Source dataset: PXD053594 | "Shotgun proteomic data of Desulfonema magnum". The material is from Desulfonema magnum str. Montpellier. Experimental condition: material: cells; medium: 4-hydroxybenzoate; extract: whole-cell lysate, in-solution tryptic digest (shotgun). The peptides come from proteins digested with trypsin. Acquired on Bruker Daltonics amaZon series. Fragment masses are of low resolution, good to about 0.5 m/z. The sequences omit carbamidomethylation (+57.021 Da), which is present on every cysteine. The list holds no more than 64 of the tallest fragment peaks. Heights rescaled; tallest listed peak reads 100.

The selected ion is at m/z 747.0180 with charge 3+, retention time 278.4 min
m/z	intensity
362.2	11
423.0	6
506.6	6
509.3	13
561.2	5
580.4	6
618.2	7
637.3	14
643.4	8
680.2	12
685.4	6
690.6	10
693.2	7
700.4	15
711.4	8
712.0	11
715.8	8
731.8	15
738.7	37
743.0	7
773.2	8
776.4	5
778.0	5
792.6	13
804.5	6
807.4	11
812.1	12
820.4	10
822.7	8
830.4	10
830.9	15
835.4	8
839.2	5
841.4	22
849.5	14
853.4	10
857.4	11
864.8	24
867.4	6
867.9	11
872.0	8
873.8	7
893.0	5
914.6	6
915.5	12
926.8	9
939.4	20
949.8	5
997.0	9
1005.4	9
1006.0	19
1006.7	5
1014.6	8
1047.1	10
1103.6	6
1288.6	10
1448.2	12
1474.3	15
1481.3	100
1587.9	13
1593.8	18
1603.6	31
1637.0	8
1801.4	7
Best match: HWLAANMGGEAFLGFGAFNTK
Conf.: very strong
PTMs: none; Chemical formula: C104H147N27O27S; Monoisotopic mass: 2238.0680 Da; Mass error: -16.0 ppm; Explained intensity: 20%; Bonds covered: 9 of 20; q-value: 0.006; Precursor neutral mass: 2238.032 Da
Assignments: {"362.2": "y3", "509.3": "y4", "580.4": "y5", "637.3": "y6", "841.4": "y8", "680.2": "y13(2+)", "693.2": "b6", "643.4": "b12(2+)", "830.4": "b16(2+)", "939.4": "b18(2+)", "1047.1": "b20(2+)", "893.0": "y18-H2O(2+)", "807.4": "b7-NH3", "853.4": "a8"}